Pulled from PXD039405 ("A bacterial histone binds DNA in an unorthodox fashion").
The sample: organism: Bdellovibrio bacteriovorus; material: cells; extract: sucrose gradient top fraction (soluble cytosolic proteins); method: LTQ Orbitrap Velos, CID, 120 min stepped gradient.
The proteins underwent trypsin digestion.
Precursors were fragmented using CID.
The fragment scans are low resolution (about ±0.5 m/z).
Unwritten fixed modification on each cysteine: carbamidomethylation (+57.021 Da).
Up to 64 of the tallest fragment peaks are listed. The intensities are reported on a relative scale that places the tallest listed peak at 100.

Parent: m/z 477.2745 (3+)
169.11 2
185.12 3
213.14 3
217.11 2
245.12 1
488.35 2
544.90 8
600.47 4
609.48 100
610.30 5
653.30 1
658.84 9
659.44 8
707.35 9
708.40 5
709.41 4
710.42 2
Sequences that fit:
1. IVEIAPRDELFK [0.90]
Modified residues: none; Theoretical neutral mass: 1428.7977 Da; Share of listed intensity explained: 77%; Protein: Peptide ABC transporter ATP-binding protein (B9G79_08220, A0A1Z3N7Z0); Organism: Bdellovibrio bacteriovorus; Observed mass: 1428.802 Da; Residues the ladder does not order: A5-K12
Identified fragments:
mz,ion
185.12,a2
213.14,b2
488.35,y8²⁺
544.90,y9²⁺
600.47,y10-H2O²⁺
609.48,y10²⁺
658.84,y11²⁺